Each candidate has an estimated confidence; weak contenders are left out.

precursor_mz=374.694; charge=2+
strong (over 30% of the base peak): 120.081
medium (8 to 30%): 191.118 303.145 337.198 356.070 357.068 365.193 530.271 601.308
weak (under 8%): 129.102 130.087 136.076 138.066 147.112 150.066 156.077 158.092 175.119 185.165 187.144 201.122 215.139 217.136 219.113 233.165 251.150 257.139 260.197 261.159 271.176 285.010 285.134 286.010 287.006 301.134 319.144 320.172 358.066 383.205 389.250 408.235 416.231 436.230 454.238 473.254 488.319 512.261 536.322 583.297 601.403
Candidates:
- FAGGLHF (very strong, 99%)
Mods: none
Calculated mass: 747.3704 Da
Backbone bonds with an ion: 6 of 6
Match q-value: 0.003
Neutral mass: 747.373 Da
Cleavage: one end was not made by the enzyme
Order not fixed by the main ion series: none
Fragment matches: immonium F (120.081) | a2 (191.118) | b2 (219.113) | internal-LH (251.150) | y2-H2O (285.134) | y2 (303.145) | internal-GGLH (365.193) | y3 (416.231) | y4 (473.254) | y5 (530.271) | b6 (583.297) | y6 (601.308)

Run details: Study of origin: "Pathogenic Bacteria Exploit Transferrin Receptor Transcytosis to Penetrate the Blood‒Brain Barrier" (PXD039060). Source species: Homo sapiens. Experimental condition: strain: HBMEC (human brain microvascular endothelial cells). Protease: trypsin. Setup: Q Exactive HF, HCD.